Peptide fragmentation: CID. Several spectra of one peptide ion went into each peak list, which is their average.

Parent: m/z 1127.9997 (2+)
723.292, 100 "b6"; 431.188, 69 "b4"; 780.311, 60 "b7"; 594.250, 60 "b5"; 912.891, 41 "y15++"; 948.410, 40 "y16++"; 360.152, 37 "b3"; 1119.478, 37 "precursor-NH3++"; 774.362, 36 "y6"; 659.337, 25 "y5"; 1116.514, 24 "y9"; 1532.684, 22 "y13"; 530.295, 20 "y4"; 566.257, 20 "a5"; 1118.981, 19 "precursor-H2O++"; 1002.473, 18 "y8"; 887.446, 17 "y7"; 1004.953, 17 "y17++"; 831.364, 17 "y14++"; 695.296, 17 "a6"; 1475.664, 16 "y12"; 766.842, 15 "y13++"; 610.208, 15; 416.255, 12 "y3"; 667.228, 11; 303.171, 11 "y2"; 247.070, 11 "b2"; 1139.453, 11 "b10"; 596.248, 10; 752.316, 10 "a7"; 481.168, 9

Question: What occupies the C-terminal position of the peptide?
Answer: The residue is arginine (R).

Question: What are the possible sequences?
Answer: DMIAYEGPDFNDLDENLQR (confidence 0.99)